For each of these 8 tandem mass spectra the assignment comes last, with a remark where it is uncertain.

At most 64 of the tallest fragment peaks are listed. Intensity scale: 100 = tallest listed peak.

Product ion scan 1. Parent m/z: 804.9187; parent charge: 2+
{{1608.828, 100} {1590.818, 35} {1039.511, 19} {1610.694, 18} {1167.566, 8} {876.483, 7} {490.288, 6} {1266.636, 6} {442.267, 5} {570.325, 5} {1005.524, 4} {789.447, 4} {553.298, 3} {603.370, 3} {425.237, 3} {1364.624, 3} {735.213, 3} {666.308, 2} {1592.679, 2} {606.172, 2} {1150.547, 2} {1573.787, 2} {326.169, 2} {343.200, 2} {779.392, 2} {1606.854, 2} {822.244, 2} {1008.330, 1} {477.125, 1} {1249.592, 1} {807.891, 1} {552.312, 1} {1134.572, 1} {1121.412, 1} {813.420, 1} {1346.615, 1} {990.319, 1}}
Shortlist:
#1 QK(+86.04)VQPYLDEFQK [0.40]
Annotation:
- 1608.828: p
- 1039.511: y8
- 1167.566: y9
- 1266.636: y10
- 442.267: b3
- 570.325: b4
- 553.298: b4-NH3
- 425.237: b3-NH3
- 666.308: y5
- 1150.547: y9-NH3
- 326.169: b2-NH3
- 343.200: b2
- 779.392: y6
- 552.312: b4-H2O
- 813.420: b6-NH3

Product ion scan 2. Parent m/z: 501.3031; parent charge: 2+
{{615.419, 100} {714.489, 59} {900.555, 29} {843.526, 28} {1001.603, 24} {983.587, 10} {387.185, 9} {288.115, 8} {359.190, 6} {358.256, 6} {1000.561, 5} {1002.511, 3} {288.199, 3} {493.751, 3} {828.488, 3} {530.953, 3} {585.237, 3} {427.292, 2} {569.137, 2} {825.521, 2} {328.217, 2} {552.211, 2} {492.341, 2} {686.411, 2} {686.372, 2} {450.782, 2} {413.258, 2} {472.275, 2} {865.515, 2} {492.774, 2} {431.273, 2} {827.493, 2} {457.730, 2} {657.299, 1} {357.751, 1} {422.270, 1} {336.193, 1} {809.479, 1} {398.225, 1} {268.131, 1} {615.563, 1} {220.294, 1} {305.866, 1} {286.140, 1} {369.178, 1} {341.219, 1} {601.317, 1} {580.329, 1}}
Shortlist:
#1 TGEVIK(+86.04)LR [0.75]
Annotation:
- 615.419: y4
- 714.489: y5
- 900.555: y7
- 843.526: y6
- 1001.603: p
- 387.185: b4
- 288.115: b3
- 288.199: y2
- 427.292: VIK(+86.04) internal
- 825.521: y6-H2O
- 450.782: y7++
- 413.258: y6-H2O++
- 827.493: b7
- 357.751: y5++
- 422.270: y6++
- 809.479: b7-H2O
- 268.131: GEV-H2O internal
- 286.140: GEV internal
- 369.178: b4-H2O

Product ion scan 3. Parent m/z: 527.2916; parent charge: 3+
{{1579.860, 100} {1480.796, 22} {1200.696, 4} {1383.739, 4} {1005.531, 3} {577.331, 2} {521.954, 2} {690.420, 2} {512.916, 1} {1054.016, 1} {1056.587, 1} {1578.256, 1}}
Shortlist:
#1 VPQIHWELSTK(+86.04)R [0.40]
Annotation:
- 1579.860: p
- 1480.796: y11
- 1383.739: y10
- 1005.531: y7
- 577.331: y4
- 690.420: y5

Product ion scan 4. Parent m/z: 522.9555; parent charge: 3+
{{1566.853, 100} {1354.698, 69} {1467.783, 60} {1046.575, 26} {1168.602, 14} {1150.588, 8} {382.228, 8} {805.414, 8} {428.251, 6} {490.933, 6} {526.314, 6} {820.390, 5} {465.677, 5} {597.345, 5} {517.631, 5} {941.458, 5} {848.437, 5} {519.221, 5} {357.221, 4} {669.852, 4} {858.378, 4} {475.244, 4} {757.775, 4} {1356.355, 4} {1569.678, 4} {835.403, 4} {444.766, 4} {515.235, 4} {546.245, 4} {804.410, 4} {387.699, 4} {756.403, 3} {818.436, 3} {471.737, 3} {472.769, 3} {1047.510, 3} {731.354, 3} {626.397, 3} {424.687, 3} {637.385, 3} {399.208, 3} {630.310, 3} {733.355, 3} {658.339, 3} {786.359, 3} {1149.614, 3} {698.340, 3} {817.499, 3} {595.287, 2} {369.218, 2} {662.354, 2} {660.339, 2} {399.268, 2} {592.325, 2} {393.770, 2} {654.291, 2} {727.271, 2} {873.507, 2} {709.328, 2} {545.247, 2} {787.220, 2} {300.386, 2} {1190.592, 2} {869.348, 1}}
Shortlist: not identified

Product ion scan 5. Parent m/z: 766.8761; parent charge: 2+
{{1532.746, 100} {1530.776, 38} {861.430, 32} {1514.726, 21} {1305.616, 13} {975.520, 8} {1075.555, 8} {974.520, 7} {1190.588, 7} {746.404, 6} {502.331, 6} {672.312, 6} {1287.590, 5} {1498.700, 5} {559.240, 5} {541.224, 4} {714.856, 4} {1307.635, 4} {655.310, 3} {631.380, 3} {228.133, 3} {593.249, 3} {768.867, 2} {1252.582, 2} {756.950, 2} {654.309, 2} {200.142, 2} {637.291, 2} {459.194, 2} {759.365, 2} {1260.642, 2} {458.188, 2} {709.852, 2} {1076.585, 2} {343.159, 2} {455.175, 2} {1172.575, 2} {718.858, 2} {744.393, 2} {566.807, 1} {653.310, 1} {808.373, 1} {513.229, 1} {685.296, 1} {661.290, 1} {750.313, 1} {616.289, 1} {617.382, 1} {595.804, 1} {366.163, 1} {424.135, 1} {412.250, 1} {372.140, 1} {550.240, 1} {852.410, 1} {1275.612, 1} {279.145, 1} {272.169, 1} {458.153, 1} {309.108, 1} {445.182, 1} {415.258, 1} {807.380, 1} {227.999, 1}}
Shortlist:
#1 NLDDTIDDEK(+86.04)LR [0.85]
Modifications: hydroxyisobutyrylation on K10 | Bond coverage: 9 of 11
Annotation:
- 1532.746: p
- 861.430: y6
- 1305.616: y10
- 975.520: y7 13C
- 1075.555: y8
- 974.520: y7
- 1190.588: y9
- 746.404: y5
- 502.331: y3
- 672.312: b6
- 1287.590: y10-H2O
- 559.240: b5
- 541.224: b5-H2O
- 631.380: y4
- 228.133: b2
- 654.309: b6-H2O
- 200.142: a2
- 458.188: b4
- 709.852: y11++
- 343.159: b3
- 1172.575: y9-H2O
- 653.310: y10++
- 595.804: y9++

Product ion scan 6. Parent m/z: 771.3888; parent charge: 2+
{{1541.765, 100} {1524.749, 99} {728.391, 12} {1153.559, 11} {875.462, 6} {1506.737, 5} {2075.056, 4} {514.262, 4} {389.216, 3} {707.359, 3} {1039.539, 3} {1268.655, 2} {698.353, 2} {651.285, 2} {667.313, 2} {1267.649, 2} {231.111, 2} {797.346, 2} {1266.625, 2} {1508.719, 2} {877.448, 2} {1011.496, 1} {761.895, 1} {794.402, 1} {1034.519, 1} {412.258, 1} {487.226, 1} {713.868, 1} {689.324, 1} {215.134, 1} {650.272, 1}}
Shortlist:
#1 QFLDYFK(+86.04)TEHK [0.90]
Modifications: hydroxyisobutyrylation on K7 | Bond coverage: 6 of 10
Annotation:
- 1541.765: p
- 728.391: y5
- 1153.559: y8
- 875.462: y6
- 514.262: y4
- 389.216: b3
- 707.359: y10++
- 698.353: y10-H2O++
- 667.313: b5
- 797.346: b6-NH3
- 1266.625: y9
- 1011.496: b7-NH3
- 487.226: b4-NH3
- 689.324: b10-H2O++
- 650.272: b5-NH3

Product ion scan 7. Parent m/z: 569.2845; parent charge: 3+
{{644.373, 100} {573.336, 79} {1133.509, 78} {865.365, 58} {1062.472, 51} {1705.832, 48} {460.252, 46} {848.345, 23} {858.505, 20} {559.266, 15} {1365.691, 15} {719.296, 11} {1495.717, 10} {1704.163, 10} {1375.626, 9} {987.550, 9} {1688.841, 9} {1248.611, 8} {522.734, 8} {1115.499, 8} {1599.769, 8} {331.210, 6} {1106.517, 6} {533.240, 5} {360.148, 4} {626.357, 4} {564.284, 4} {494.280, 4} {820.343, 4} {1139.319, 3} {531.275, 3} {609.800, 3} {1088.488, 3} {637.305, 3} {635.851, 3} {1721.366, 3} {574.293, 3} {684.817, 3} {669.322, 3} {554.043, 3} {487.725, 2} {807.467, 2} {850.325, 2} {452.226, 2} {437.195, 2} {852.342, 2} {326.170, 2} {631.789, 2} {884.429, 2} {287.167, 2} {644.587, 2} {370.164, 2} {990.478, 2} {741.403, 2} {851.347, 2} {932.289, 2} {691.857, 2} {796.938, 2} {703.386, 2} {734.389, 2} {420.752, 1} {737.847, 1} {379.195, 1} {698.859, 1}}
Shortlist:
#1 C(+57.02)RELC(+57.02)EK(+86.04)AIEVGR [0.90]
Modifications: carbamidomethylation on C1, carbamidomethylation on C5 and hydroxyisobutyrylation on K7 | Bond coverage: 7 of 12
Annotation:
- 644.373: y6
- 573.336: y5
- 1133.509: b8
- 1062.472: b7
- 1705.832: p
- 460.252: y4
- 848.345: b6
- 858.505: y7
- 559.266: b4
- 719.296: b5
- 1375.626: b10
- 987.550: y8
- 522.734: b7-H2O++
- 1115.499: b8-H2O
- 331.210: y3
- 360.148: b5++
- 626.357: y6-H2O
- 494.280: y8++
- 820.343: a6
- 531.275: a4
- 574.293: y9++
- 420.752: y7-H2O++

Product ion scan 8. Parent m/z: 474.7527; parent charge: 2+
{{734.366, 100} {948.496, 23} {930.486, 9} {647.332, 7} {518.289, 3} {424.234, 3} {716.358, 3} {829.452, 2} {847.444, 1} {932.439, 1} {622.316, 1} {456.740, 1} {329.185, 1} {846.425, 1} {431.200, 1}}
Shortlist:
#1 TLSEEK(+86.04)R [0.85]
Modifications: hydroxyisobutyrylation on K6 | Bond coverage: 4 of 6
Annotation:
- 734.366: y5
- 948.496: p
- 647.332: y4
- 518.289: y3
- 424.234: y6++
- 716.358: y5-H2O
- 829.452: y6-H2O
- 847.444: y6

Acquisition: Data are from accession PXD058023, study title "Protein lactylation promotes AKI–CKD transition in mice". Organism: Mus musculus. Proteolytic enzyme: trypsin. What were the spectra measured on? timsTOF Pro. Multiply charged fragments may be listed at their singly charged m/z, since the data were charge-deconvoluted.